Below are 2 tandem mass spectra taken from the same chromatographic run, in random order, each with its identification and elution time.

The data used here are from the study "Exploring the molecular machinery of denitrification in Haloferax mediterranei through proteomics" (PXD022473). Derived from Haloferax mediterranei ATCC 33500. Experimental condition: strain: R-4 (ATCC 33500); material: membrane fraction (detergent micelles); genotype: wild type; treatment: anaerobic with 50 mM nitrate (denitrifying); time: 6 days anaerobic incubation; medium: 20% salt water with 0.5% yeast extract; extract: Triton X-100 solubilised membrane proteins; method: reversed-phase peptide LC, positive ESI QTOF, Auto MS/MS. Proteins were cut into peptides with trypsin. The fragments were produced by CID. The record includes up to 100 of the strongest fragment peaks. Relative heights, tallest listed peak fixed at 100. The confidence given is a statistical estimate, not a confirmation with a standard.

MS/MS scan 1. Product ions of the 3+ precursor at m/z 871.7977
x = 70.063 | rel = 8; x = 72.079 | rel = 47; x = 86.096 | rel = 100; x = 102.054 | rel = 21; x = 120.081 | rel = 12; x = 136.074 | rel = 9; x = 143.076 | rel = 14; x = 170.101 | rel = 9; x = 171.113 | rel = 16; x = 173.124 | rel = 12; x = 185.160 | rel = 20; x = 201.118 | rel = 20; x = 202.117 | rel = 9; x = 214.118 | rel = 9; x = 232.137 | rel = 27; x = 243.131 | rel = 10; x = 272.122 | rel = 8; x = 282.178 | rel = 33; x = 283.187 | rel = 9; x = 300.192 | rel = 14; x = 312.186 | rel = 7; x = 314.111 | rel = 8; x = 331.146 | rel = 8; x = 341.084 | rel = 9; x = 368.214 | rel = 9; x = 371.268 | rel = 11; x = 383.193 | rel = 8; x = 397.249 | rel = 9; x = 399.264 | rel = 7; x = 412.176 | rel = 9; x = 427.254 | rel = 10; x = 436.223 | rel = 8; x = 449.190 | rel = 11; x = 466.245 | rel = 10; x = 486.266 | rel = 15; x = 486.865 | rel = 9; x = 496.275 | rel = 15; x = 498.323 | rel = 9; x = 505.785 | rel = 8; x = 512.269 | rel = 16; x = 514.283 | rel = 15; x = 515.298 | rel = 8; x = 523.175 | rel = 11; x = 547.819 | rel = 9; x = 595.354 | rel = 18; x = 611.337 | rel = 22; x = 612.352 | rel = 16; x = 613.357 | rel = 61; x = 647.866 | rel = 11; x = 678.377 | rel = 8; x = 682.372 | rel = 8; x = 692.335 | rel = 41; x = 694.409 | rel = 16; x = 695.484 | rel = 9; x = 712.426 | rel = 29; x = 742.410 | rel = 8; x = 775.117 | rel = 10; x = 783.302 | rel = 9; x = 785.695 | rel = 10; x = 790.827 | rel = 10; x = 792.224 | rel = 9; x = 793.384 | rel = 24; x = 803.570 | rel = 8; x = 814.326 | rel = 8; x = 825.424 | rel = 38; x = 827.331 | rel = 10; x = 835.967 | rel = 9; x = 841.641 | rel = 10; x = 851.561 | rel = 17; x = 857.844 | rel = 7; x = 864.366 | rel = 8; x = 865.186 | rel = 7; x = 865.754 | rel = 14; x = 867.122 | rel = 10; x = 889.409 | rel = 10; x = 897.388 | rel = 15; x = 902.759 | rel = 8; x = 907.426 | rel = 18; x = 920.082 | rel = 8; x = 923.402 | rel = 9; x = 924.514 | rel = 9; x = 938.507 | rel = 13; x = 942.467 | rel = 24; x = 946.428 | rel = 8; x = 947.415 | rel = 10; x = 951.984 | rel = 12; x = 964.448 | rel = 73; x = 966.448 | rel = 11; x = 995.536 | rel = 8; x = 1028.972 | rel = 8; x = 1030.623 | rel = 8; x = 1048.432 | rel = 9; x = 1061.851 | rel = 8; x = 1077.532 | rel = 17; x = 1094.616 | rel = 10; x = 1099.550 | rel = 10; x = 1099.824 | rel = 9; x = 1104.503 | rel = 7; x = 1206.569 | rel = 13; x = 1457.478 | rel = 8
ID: VSLVDVVPTIAEALELGNTPEFSGR
Estimated confidence: 0.99
Next best: none close
Peak assignments:
70.063 → imm P
72.079 → imm V
86.096 → imm L/I
102.054 → imm E
120.081 → imm F
171.113 → internal LG
232.137 → y(2)
272.122 → internal AEA
282.178 → b(3)-H2O
300.192 → b(3)
371.268 → a(4)
399.264 → b(4)
427.254 → internal LVDV
466.245 → y(4)
496.275 → b(5)-H2O
512.269 → internal PTIAE
514.283 → b(5)
595.354 → b(6)-H2O
613.357 → b(6)
692.335 → y(6)
694.409 → b(7)-H2O
712.426 → b(7)
793.384 → y(7)
889.409 → y(8)-H2O
907.426 → y(8)
942.467 → y(18)-H2O++
946.428 → y(9)-H2O
947.415 → y(9)-NH3
964.448 → y(9)
1077.532 → y(10)
1099.550 → y(21)-NH3++
1206.569 → y(11)
Recorded at 132.6 min

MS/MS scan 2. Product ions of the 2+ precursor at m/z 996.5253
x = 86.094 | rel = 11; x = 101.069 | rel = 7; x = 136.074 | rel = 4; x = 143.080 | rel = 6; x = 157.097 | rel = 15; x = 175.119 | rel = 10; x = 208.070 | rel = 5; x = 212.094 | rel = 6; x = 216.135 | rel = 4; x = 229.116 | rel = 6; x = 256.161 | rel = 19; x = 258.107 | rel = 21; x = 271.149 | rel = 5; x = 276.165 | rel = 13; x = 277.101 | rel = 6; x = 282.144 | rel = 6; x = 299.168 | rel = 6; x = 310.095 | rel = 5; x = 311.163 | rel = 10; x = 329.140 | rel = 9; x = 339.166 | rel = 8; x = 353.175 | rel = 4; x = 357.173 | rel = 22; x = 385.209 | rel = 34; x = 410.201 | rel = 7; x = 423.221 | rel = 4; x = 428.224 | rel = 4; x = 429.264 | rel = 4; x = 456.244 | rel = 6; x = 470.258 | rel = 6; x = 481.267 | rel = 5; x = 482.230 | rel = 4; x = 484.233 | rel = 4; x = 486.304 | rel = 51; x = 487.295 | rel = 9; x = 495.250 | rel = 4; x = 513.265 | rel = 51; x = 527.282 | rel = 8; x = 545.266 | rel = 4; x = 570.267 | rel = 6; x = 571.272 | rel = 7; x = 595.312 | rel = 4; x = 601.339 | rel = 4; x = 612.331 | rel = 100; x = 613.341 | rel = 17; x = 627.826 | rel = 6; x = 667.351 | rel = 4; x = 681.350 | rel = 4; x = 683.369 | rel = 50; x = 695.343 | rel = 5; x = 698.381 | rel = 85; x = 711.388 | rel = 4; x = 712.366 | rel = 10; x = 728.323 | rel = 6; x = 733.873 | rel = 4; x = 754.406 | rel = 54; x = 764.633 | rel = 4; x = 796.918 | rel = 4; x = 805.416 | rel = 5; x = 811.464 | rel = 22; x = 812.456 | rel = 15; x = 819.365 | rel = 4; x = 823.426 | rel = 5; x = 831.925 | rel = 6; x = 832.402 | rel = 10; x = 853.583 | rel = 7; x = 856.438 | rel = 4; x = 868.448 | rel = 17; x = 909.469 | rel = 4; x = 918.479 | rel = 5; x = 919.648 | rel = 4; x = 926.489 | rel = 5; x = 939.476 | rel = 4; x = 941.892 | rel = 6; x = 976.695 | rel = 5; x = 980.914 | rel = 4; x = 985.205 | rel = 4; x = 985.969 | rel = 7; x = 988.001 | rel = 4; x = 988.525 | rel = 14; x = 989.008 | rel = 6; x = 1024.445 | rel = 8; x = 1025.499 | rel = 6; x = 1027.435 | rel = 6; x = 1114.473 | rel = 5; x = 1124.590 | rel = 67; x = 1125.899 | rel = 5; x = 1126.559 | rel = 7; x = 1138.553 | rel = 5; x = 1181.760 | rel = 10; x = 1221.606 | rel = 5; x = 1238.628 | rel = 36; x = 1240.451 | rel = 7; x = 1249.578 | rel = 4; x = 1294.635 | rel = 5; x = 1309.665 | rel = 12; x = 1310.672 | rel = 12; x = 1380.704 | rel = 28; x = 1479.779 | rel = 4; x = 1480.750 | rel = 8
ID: (carb)-IVEQVAANPTDIPDPITR
Estimated confidence: 0.90
Next best: none close
Peak assignments:
101.069 → imm Q
143.080 → internal AA
157.097 → b(1)
175.119 → y(1)
229.116 → internal VE
256.161 → b(2)
258.107 → internal EQ
276.165 → y(2)
299.168 → internal QVA
339.166 → internal VEQ-H2O
357.173 → internal VEQ
385.209 → b(3)
423.221 → internal IPDP
456.244 → internal VEQV
486.304 → y(4)
495.250 → b(4)-H2O
513.265 → b(4)
595.312 → b(5)-NH3
612.331 → b(5)
681.350 → y(6)-NH3
683.369 → b(6)
698.381 → y(6)
754.406 → b(7)
811.464 → y(7)
868.448 → b(8)
909.469 → y(8)-NH3
918.479 → y(17)++
926.489 → y(8)
988.001 → p-NH3++
1124.590 → y(10)
1221.606 → y(11)-NH3
1238.628 → y(11)
1309.665 → y(12)
1310.672 → y(12) M+1
1380.704 → y(13)
1479.779 → y(14)
Recorded at 91.7 min